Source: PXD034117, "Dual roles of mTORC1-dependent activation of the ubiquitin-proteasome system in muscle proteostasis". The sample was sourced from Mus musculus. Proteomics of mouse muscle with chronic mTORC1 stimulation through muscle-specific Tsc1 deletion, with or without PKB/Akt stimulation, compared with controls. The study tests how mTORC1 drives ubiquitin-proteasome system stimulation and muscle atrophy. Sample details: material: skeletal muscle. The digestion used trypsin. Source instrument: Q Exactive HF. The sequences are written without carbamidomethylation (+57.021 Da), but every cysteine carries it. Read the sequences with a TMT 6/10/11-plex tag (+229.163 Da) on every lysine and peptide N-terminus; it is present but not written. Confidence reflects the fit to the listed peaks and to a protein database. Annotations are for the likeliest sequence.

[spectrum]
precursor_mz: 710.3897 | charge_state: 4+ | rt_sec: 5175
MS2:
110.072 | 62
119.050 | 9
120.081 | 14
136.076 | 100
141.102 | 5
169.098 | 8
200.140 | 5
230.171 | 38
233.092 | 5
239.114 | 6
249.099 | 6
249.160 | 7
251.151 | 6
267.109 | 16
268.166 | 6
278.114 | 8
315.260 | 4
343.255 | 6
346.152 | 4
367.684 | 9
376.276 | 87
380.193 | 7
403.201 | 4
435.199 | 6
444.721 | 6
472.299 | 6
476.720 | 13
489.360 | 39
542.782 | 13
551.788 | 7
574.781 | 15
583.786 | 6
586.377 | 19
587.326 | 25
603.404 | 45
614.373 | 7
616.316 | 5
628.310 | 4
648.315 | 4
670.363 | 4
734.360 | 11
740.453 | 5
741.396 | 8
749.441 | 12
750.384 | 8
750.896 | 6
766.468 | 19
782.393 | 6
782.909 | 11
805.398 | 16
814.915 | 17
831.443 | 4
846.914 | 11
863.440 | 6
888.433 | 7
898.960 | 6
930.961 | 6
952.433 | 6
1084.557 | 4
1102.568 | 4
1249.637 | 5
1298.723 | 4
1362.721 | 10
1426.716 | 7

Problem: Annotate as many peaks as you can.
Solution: 376.276 y1; 489.360 y2; 603.404 y3; 766.468 y4; 343.255 b1; 472.299 b2; 587.326 b3; 734.360 b4; 805.398 b5; 952.433 b6; 1426.716 b10; 782.393 b11²⁺; 846.914 b12²⁺; 930.961 b14²⁺; 586.377 y3-NH3; 749.441 y4-NH3; 670.363 b4-CH4SO; 741.396 b5-CH4SO; 888.433 b6-CH4SO; 1102.568 b8-CH4SO; 1249.637 b9-CH4SO; 1362.721 b10-CH4SO; 315.260 a1; 141.102 internal-PA-CO; 169.098 internal-PA; 239.114 internal-HE-CO; 249.099 internal-HE-H2O; 251.151 internal-LH; 267.109 internal-HE; 268.166 internal-PAV; 278.114 internal-YN; 380.193 internal-LHE; 435.199 internal-HEPA; 110.072 imm. H; 120.081 imm. F; 136.076 imm. Y; 230.171 whole tag

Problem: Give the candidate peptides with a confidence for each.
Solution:
1) IEDM(+15.99)AM(+15.99)LTFLHEPAVLYNLK (0.99)

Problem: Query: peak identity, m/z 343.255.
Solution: Ion b1 is the peak at m/z 343.255: the first residue (I), charge 1+.

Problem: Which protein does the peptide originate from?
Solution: Myosin-6 (Myh6, Q02566), residues 87 to 106; it is shared, with other genes numbering 1.

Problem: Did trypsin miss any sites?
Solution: No site was missed.